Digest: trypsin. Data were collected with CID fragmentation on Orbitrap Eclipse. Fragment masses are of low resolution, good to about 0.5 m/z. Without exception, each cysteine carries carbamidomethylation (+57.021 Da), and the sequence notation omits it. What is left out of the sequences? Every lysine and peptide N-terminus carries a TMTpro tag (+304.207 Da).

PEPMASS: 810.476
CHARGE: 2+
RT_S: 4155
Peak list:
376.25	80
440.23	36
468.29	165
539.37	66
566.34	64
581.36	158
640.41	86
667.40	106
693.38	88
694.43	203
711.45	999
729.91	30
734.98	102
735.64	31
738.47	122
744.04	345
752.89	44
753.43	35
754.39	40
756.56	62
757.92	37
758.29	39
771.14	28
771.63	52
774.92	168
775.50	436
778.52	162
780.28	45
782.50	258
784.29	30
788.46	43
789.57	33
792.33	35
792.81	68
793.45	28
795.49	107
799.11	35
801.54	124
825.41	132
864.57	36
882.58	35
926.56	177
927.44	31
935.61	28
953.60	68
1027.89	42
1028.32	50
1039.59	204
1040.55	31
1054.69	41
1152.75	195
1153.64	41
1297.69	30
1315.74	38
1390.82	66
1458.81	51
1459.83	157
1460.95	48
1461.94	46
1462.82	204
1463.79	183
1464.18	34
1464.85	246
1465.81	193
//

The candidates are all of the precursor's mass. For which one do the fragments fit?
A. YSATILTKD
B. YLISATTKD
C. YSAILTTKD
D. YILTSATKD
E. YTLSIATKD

Candidate D: YILTSATKD.

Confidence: near certain, 99%
Fragment annotation: 440.23 -> a1, 468.29 -> b1, 566.34 -> y2, 581.36 -> b2, 667.40 -> y3, 694.43 -> b3, 738.47 -> y4, 744.04 -> b8(2+), 795.49 -> b4, 801.54 -> p-H2O(2+), 825.41 -> y5, 864.57 -> b5-H2O, 882.58 -> b5, 926.56 -> y6, 927.44 -> y6 isotope, 935.61 -> b6-H2O, 953.60 -> b6, 1039.59 -> y7, 1040.55 -> y7 isotope, 1054.69 -> b7, 1152.75 -> y8, 1153.64 -> y8 isotope